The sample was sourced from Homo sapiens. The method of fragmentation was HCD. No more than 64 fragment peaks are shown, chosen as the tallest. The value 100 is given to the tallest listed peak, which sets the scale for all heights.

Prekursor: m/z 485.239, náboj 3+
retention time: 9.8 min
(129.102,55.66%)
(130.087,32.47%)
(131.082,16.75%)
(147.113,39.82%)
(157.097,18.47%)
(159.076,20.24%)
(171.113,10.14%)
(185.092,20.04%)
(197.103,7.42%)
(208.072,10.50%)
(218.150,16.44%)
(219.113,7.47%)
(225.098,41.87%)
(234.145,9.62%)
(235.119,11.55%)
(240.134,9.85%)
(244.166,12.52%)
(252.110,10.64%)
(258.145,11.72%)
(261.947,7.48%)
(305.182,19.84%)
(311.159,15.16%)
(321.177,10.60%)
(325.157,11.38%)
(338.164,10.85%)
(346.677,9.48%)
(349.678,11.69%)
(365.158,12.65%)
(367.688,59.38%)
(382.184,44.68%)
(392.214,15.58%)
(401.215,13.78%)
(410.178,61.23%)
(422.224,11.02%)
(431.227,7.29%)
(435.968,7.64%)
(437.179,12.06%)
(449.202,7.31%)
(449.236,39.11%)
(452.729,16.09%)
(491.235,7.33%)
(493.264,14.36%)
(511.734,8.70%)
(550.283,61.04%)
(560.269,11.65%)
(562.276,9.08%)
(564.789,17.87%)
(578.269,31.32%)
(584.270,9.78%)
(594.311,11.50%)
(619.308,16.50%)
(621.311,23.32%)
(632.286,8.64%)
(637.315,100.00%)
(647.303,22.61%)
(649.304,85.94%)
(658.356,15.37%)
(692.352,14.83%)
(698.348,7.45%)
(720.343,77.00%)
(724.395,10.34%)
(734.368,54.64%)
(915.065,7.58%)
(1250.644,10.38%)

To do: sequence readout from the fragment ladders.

Precursor neutral mass is 1452.695 Da (m/z 485.239, charge state 3+).

The y ladder begins at 19.018 (water plus a proton) and is read from the C-terminus:
y1 147.113: +128.095 = K
y2 218.150: +71.037 = A
y3 305.182: +87.032 = S
y4 392.214: +87.032 = S
y5 449.236: +57.022 = G
y6 550.283: +101.047 = T
y7 637.315: +87.032 = S
y8 734.368: +97.053 = P
What is left from the last y ion to MH+: 719.33 = an unresolved gap

b series, read from the N-terminus, beginning at a proton (1.007):
b2 159.076: +158.069 = a gap (could be A + S, or G + T, in either order)
b4 410.178: +251.102 = a gap (could be H + N, in either order)
b6 578.269: +168.091 = a gap (could be A + P, in either order)
b7 649.304: +71.035 = A
b8 720.343: +71.039 = A

Combined: [158.069][251.102][168.091]AAPSTGSSAK. These steps give only the mass of each gap.

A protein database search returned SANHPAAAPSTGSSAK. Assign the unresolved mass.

158.069: SA, 158.069 by calculation
251.102: NH, 251.102 by calculation
168.091: PA, 168.090 by calculation
Calculated mass 1452.696 Da; observed 1452.695 Da.

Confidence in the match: high, 99%
Peaks accounted for:
147.113  y1
218.150  y2
305.182  y3
392.214  y4
449.236  y5
550.283  y6
637.315  y7
734.368  y8
367.688  y8^2+
159.076  b2
410.178  b4
578.269  b6
649.304  b7
325.157  b7^2+
720.343  b8
129.102  y1-H2O
130.087  y1-NH3
431.227  y5-H2O
619.308  y7-H2O
131.082  a2
382.184  a4
621.311  a7
692.352  a8
157.097  int. PS-CO
185.092  int. PS
235.119  int. HP
240.134  int. PAA
252.110  int. NH